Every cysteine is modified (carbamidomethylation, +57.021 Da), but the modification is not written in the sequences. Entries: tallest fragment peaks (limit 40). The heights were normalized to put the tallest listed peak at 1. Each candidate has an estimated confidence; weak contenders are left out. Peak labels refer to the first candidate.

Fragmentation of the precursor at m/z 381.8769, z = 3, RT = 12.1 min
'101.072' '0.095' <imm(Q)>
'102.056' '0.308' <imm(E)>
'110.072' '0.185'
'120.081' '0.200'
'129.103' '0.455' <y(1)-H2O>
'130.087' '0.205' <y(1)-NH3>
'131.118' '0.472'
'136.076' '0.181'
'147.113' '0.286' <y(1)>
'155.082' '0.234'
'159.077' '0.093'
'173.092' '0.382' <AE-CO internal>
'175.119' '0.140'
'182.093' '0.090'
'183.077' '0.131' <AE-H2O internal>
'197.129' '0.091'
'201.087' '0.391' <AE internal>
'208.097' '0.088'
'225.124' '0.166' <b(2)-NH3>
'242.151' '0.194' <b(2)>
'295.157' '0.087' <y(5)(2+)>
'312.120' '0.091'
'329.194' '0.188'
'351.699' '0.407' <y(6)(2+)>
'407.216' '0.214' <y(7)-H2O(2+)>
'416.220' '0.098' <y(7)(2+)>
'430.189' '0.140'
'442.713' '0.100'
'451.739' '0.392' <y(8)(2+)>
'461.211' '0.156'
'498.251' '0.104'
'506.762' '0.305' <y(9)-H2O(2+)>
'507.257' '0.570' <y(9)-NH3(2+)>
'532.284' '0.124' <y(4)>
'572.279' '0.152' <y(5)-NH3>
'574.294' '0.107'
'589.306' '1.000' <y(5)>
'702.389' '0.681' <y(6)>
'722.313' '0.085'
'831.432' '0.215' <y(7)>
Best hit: LQAELGNRDK
P(correct): 99%
Not ruled out: none close
Modifications: none
Share of listed intensity explained: 71%
Bonds covered: 6 of 9
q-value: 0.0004
Order taken from the database: L1-Q2, N7-D9

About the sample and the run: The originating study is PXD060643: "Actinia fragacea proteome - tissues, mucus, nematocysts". organism=Actinia fragacea. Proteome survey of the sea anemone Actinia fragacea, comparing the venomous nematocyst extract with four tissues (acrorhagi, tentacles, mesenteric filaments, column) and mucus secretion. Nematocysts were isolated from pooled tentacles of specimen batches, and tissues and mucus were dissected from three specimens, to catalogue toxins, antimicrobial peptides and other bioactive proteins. Experimental condition: extract: SDT buffer protein extract, trypsin digest. The proteins underwent trypsin digestion. Tandem mass spectra were obtained on Q Exactive HF by means of HCD fragmentation.